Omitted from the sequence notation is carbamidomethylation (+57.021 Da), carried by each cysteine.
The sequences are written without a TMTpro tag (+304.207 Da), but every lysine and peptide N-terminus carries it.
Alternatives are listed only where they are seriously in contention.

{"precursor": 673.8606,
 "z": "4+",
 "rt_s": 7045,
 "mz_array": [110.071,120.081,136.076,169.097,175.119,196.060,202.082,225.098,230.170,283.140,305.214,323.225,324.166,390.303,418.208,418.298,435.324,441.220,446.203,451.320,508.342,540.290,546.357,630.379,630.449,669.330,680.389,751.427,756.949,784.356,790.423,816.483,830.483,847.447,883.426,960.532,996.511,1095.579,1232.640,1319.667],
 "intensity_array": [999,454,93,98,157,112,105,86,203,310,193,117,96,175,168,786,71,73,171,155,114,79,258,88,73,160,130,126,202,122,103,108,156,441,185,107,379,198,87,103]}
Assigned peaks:
y1 +R 175.119
y3 +HE 441.220
y4 +V 540.290
y5 +E 669.330
y6 +D 784.356
y7 +V 883.426
y8 +I 996.511
y9 +V 1095.579
y10 +H 1232.640
y11 +S 1319.667
b1 +L 418.298
b2 +Q 546.357
b4 +ED 790.423
b5 +G 847.447
b6 +L 960.532
a1 390.303
int(SN) 202.082
int(SH) 225.098
int(VSH) 324.166
immonium H 110.071
whole tag 305.214
Likeliest peptide: LQEDGLLSNVSHVIVDEVHER (confidence 0.99)
Formula: C110[13C]7H191N31[15N]2O39
Calculated monoisotopic mass: 2691.4152 Da
Bonds covered: 15 of 20
Source protein: ATP-dependent RNA helicase DHX29 (DHX29, Q7Z478)
Position in protein: 687-707
Observed mass: 2691.413 Da
Residues the ladder does not order: E3-D4, L7-V10, H19-E20

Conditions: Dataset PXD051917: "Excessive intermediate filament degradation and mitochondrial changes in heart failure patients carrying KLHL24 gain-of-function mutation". Species of origin: Homo sapiens. The protease used was trypsin. The instrument in this experiment was Orbitrap Exploris 480; ions were fragmented by HCD.